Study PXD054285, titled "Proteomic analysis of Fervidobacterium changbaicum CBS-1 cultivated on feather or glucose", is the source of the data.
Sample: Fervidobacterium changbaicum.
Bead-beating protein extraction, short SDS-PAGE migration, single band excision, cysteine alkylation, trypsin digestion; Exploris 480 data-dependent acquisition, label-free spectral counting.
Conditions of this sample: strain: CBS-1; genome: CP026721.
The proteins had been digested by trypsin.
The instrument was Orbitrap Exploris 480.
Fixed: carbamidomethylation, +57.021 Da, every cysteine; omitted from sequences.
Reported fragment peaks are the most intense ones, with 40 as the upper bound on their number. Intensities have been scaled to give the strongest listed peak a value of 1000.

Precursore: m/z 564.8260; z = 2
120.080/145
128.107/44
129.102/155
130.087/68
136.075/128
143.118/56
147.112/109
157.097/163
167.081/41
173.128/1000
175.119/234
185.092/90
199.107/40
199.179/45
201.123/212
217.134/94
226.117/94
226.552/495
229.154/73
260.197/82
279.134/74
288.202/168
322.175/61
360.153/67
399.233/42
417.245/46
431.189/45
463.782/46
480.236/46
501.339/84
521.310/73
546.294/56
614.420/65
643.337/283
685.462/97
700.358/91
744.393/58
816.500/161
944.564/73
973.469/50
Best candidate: SPQMALGAIIK (firm)
Chemical formula: C50H89N13O14S; Theoretical neutral mass: 1127.6373 Da; Explained intensity: 25%; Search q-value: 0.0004; Protein's organism: Fervidobacterium changbaicum
Matched peaks: a2 at 157.097 | y8 at 816.500 | y1-H2O at 129.102 | y1 at 147.112 | y7 at 685.462 | b2 at 185.092 | y5 at 501.339 | y2 at 260.197 | y10²⁺ at 521.310 | y9 at 944.564 | y1-NH3 at 130.087 | y6 at 614.420 | b2-H2O at 167.081